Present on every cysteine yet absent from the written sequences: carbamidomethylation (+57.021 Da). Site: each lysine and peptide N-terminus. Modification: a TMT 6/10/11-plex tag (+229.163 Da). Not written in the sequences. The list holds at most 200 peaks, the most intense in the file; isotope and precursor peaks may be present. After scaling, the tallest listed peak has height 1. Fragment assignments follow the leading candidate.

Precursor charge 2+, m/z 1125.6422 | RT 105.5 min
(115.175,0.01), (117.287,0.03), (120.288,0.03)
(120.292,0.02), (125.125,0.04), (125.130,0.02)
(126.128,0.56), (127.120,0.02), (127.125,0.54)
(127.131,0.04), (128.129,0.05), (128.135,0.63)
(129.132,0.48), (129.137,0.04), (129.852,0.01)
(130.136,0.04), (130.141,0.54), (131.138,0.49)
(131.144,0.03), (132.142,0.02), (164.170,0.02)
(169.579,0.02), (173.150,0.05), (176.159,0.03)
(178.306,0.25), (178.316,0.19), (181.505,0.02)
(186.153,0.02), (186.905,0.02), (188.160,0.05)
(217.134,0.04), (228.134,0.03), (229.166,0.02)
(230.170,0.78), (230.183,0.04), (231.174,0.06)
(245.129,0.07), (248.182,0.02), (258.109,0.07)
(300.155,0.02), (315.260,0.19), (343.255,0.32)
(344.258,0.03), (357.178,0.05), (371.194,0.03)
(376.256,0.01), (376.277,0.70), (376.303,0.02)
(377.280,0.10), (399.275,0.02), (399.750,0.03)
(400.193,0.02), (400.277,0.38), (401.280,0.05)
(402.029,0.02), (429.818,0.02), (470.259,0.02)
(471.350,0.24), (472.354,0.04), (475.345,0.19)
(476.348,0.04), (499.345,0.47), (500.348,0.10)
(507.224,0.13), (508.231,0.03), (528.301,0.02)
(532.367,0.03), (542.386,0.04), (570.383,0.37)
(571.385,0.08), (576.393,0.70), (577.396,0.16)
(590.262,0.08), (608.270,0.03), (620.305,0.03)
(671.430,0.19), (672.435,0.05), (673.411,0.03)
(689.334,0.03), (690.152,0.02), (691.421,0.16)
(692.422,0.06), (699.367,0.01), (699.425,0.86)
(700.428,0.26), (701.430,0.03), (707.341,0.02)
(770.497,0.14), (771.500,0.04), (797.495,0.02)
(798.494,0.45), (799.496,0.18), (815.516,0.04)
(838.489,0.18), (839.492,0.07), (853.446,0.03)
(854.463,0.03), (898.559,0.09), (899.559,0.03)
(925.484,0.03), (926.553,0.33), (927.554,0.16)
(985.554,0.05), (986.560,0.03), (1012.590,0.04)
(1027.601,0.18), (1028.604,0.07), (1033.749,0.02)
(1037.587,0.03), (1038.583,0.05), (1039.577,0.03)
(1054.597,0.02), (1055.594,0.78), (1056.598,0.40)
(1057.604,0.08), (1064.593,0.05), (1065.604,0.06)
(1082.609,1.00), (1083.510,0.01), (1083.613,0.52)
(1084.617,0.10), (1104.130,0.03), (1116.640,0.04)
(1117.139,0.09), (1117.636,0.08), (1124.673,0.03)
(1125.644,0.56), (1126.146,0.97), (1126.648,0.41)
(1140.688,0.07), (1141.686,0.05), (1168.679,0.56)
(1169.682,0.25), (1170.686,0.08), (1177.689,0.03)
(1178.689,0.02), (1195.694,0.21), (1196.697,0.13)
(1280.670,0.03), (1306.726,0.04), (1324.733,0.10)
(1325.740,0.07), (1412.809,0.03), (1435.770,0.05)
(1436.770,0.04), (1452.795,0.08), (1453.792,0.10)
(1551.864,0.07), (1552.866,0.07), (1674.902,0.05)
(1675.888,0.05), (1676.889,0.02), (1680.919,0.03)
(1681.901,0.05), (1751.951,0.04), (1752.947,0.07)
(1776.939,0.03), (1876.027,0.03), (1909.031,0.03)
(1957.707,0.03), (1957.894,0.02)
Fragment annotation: 1082.609 = y(7)+, 1126.146 = precursor++ isotope, 699.425 = b(5)+, 1055.594 = b(8)+, 230.170 = whole tag, 576.393 = y(3)+, 376.277 = y(1)+, 128.135 = reporter, 1168.679 = b(9)+, 1125.644 = precursor++, 126.128 = reporter, 130.141 = reporter, 127.125 = reporter, 1083.613 = y(7)+ isotope, 131.138 = reporter, 129.132 = reporter, 499.345 = b(3)+, 798.494 = b(6)+, 1126.648 = precursor++ 2nd isotope, 1056.598 = b(8)+ isotope, 400.277 = b(2)+, 570.383 = b(4)+, 926.553 = b(7)+, 343.255 = b(1)+, 700.428 = b(5)+ isotope, 1169.682 = b(9)+ isotope, 471.350 = a(3)+, 1195.694 = y(8)+, 315.260 = a(1)+, 475.345 = y(2)+, 671.430 = a(5)+, 1027.601 = a(8)+, 838.489 = y(5)+, 799.496 = b(6)+ isotope, 691.421 = y(4)+, 927.554 = b(7)+ isotope, 577.396 = y(3)+ isotope, 770.497 = a(6)+, 507.224 = PFFD internal, 1196.697 = y(8)+ isotope, 1324.733 = y(9)+, 500.348 = b(3)+ isotope, 377.280 = y(1)+ isotope, 1453.792 = y(10)+ isotope, 1084.617 = y(7)+ 2nd isotope, 898.559 = a(7)+, 1117.139 = precursor-NH3++, 571.385 = b(4)+ isotope, 1452.795 = y(10)+, 1117.636 = precursor-NH3++ isotope, 1057.604 = b(8)+ 2nd isotope, 1170.686 = b(9)+ 2nd isotope, 258.109 = QE internal, 1325.740 = y(9)+ isotope, 1140.688 = a(9)+, 1551.864 = y(11)+, 839.492 = y(5)+ isotope, 245.129 = PF internal, 1752.947 = y(13)+ isotope, 1028.604 = a(8)+ isotope, 1552.866 = y(11)+ isotope, 1065.604 = y(7)-H2O+ isotope, 692.422 = y(4)+ isotope, 231.174 = whole tag isotope, 1435.770 = y(10)-NH3+, 1141.686 = a(9)+ isotope, 401.280 = b(2)+ isotope, 985.554 = y(6)+, 1674.902 = b(13)+, 357.178 = EVQ internal, 672.435 = a(5)+ isotope, 1064.593 = y(7)-H2O+, 128.129 = reporter, 472.354 = a(3)+ isotope, 1116.640 = precursor-H2O++, 542.386 = a(4)+, 127.131 = reporter, 130.136 = reporter, 217.134 = PF-CO internal, 1751.951 = y(13)+, 1306.726 = y(9)-H2O+, 1436.770 = y(10)-NH3+ isotope, 771.500 = a(6)+ isotope, 476.348 = y(2)+ isotope, 129.137 = reporter, 371.194 = QEL internal, 1037.587 = b(8)-H2O+, 1680.919 = y(12)+, 1412.809 = b(11)+, 228.134 = VQ internal, 344.258 = b(1)+ isotope, 899.559 = a(7)+ isotope, 131.144 = reporter, 508.231 = PFFD internal isotope, 1177.689 = y(8)-H2O+, 608.270 = PFFDT internal, 673.411 = y(4)-H2O+, 986.560 = y(6)+ isotope, 701.430 = b(5)+ 2nd isotope, 300.155 = VAE internal, 1178.689 = y(8)-H2O+ isotope, 707.341 = PFFDTV internal, 132.142 = reporter isotope, 470.259 = VQEL internal, 127.120 = reporter
What it could be:
  LGVAEVQELPFFDTVK - 99%
Modifications: only the fixed ones
Molecular formula: C100[13C]8H170N20[15N]2O29
Share of listed intensity explained: 91%
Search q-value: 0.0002
Precursor neutral mass: 2249.270 Da
Order not shown by the fragments: none

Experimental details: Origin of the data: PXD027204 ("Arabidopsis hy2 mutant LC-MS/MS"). Sample: Arabidopsis thaliana. Conditions of this sample: strain: Col-4; material: seedlings; genotype: wild type; medium: half-strength Murashige and Skoog, 1% sucrose, agar; fraction: 5. The digest was prepared with trypsin. Mass spectrometer: Orbitrap Fusion Lumos. Fragmentation method: HCD.